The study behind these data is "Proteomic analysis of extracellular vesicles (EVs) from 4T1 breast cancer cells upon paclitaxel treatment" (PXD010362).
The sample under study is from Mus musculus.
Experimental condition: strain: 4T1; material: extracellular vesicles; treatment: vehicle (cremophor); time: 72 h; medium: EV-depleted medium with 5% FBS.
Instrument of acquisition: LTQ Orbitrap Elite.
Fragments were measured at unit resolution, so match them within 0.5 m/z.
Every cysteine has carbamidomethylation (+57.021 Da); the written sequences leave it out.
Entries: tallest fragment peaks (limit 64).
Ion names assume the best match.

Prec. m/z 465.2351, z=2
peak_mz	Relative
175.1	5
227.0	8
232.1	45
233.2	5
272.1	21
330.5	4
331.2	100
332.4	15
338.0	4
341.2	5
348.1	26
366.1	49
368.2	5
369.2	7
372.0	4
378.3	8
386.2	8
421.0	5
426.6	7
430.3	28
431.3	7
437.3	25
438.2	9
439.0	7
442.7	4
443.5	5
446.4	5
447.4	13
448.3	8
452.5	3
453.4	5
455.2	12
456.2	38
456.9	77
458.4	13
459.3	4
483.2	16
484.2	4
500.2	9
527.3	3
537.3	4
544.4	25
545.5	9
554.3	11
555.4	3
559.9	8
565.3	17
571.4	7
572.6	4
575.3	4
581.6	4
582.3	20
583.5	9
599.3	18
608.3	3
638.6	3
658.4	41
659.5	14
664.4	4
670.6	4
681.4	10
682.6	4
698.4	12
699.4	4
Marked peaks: 175.1 (y1 +R); 232.1 (y2 +G); 331.2 (y3 +V); 430.3 (y4 +V); 544.4 (y5 +N); 658.4 (y6 +N); 272.1 (b2 +[Ammonia-loss]-CK); 386.2 (b3 +N); 500.2 (b4 +N); 599.3 (b5 +V); 698.4 (b6 +V); 378.3 (b7 2+ +G); 527.3 (y5-NH3); 368.2 (b3-H2O); 369.2 (b3-NH3); 483.2 (b4-NH3); 582.3 (b5-NH3); 681.4 (b6-NH3); 571.4 (a5); 456.2 (prec-H2O 2+); 431.3 (y4 M+1); 484.2 (b4-NH3 M+1); 545.5 (y5 M+1); 583.5 (b5-NH3 M+1); 659.5 (y6 M+1); 682.6 (b6-NH3 M+1); 699.4 (b6 M+1)
Best candidate: [Ammonia-loss]-CKNNVVGR
Match confidence: high, 99%
Modifications: ammonia loss on the N-terminus; Elemental formula: C37H64N14O12S; Precursor error: +0.8 ppm; Bonds covered: 6 of 7; From protein: Basement membrane-specific heparan sulfate proteoglycan core protein (Hspg2, Q05793); Location: 894-901; Species: Mus musculus; Order not fixed by the main ion series: C1-K2